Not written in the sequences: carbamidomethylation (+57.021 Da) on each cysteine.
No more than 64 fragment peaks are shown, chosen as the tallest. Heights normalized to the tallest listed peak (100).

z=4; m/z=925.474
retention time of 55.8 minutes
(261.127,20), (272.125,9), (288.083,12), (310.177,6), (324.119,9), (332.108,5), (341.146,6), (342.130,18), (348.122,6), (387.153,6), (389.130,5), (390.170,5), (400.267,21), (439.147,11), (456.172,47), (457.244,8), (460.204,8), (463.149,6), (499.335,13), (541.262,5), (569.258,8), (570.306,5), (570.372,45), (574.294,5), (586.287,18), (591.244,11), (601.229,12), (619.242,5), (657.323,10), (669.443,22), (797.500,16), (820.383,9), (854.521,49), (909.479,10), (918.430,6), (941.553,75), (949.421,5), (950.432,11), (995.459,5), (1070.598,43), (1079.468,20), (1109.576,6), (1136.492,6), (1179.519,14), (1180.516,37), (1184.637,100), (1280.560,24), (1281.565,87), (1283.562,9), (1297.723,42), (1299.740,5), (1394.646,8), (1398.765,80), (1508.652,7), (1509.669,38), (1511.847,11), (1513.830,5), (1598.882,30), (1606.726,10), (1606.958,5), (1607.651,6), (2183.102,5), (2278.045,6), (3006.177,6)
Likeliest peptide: MTDDGVLM(+15.99)LEAPVKVDQNQSLTLNESGQVAVRPK - confident, 99%
Modified residues: oxidation on M8
Chemical formula: C156H264N44O55S2
Explained intensity: 57%
Backbone bonds with an ion: 16 of 33
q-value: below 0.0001
Identified fragments: 261.13 is int LM(+15.99), 272.13 is int DGV, 288.08 is int DDG, 332.11 is int TDD, 348.12 is b3+, 387.15 is int DDGV, 389.13 is int TDDG, 390.17 is int M(+15.99)LE, 400.27 is y3+, 463.15 is b4+, 499.34 is y4+, 570.37 is y5+, 591.24 is a6+, 601.23 is b6-H2O+, 619.24 is b6+, 669.44 is y6+, 797.50 is y7+, 854.52 is y8+, 909.48 is parent-CH4SO++++, 941.55 is y9+, 1070.60 is y10+, 1184.64 is y11+, 1297.72 is y12+, 1398.77 is y13+, 1511.85 is y14+, 1598.88 is y15+
Probable second peptide in the scan: NPEDITTEEYAEFYK, charge 2, m/z 924.91; its peaks: 310.18 is y2+, 341.15 is b3+, 456.17 is b4+, 457.24 is y3+, 569.26 is b5+, 586.29 is y4+, 657.32 is y5+, 820.38 is y6+, 1179.52 is y9+, 1280.56 is y10+

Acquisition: Sample from Schistosoma mansoni. Sample details: material: esophageal fragment; time: adult, 45 days after mouse infection. The digesting enzyme was trypsin.